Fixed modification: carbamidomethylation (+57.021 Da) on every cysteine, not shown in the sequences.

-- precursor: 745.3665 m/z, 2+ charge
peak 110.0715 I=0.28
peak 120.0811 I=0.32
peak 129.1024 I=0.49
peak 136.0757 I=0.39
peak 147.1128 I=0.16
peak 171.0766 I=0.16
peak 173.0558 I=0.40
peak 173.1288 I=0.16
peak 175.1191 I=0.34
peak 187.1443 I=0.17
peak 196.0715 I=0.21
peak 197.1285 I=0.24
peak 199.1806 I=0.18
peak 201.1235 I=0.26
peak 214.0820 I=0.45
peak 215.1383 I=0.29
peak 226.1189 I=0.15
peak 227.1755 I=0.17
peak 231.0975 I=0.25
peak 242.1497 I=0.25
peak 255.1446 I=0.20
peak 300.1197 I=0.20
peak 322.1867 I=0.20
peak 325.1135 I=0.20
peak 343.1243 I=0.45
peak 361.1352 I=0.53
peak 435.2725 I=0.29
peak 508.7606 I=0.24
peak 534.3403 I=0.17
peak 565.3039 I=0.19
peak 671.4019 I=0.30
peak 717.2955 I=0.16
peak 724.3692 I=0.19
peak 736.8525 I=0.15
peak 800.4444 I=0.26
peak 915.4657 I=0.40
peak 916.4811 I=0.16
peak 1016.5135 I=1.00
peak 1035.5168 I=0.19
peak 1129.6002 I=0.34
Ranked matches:
1. [Carbamyl]-STEITDEHVIFR | 90%
Modified residues: carbamylation on the N-terminus
Formula: C64H100N18O23
Monoisotopic mass: 1488.7209 Da
Intensity explained: 62%
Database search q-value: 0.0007
Protein match: ZP domain-containing protein (NEMVEDRAFT_v1g245496, A7SIJ9)
Measured neutral mass: 1488.718 Da
Order taken from the database: S1-E3
Peak identities: {"H immonium": 110.0715, "F immonium": 120.0811, "y(1)": 175.1191, "int(IT-CO)": 187.1443, "int(IT-H2O)": 197.1285, "b(2)-H2O": 214.0820, "int(IT)": 215.1383, "int(TE)": 231.0975, "y(2)": 322.1867, "b(3)-H2O": 343.1243, "b(3)": 361.1352, "y(3)": 435.2725, "y(8)²⁺": 508.7606, "y(4)": 534.3403, "y(9)²⁺": 565.3039, "y(5)": 671.4019, "p-NH3²⁺": 736.8525, "y(6)": 800.4444, "y(7)": 915.4657, "y(8)": 1016.5135, "y(9)": 1129.6002}

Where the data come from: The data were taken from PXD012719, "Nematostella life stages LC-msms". The sample material stems from Nematostella vectensis. The protease here was trypsin. The fragmentation method was HCD, and the measurements were made on Q Exactive.